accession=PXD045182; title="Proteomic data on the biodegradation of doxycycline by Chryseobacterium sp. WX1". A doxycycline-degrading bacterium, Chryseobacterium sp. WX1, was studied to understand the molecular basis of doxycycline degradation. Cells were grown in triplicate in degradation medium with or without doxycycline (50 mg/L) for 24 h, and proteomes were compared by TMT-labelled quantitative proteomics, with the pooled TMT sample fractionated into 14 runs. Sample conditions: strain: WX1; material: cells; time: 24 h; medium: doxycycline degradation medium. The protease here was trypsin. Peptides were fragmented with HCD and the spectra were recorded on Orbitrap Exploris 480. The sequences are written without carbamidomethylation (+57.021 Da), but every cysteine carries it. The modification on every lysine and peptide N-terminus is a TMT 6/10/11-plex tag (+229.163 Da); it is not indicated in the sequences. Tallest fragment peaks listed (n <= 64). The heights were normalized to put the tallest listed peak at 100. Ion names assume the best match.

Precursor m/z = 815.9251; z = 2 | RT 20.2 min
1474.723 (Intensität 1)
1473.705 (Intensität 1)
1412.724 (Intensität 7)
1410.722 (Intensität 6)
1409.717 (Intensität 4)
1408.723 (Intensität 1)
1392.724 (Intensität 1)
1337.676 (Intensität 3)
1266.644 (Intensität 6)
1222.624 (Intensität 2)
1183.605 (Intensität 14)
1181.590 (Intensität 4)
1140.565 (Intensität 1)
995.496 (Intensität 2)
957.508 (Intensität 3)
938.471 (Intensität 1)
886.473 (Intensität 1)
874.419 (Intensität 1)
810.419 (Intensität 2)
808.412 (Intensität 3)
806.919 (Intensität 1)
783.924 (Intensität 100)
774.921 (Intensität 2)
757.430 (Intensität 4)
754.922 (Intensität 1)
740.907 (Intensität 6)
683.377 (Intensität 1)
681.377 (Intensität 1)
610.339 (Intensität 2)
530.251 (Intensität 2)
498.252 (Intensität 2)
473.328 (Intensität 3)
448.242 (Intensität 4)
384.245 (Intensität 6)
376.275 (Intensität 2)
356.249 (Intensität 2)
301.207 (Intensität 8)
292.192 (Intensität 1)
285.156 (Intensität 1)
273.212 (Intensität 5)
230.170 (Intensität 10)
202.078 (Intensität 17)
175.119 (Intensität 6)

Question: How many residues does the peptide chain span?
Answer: Residue count: 13.

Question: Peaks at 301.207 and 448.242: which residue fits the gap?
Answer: The two peaks differ by 147.035; this matches methionine (M) with oxidation, residue mass 147.035.

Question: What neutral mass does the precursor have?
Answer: The m/z less the proton mass (1.00728), all multiplied by 2, is 1629.836 Da.

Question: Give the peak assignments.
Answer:
| m/z | ion |
|---|---|
| 175.119 | y(1) +R |
| 757.430 | y(7) |
| 886.473 | y(8) +E |
| 957.508 | y(9) +A |
| 1183.605 | y(11) +PE |
| 301.207 | b(1) +A |
| 448.242 | b(2) +M(ox) |
| 874.419 | b(6) |
| 1266.644 | y(12)-CH4SO |
| 384.245 | b(2)-CH4SO |
| 610.339 | b(4)-CH4SO |
| 681.377 | b(5)-CH4SO |
| 810.419 | b(6)-CH4SO |
| 938.471 | b(7)-CH4SO |
| 995.496 | b(8)-CH4SO |
| 1222.624 | b(10)-CH4SO |
| 1392.724 | b(12)-CH4SO |
| 273.212 | a(1) |
| 783.924 | precursor-CH4SO 2+ |
| 806.919 | precursor-H2O 2+ |
| 230.170 | tag ion |

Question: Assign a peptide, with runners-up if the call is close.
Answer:
#1 AM(ox)PEAEQGLNVAR	99%

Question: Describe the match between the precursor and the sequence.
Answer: Using the theoretical m/z of 815.9246, one obtains an error of +0.6 ppm.

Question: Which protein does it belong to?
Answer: acetyl-CoA C-acyltransferase (EG352_02220, A0AAD0YTJ1, Chryseobacterium indologenes), residues 58 to 70 (not unique: other genes encoding it, 5).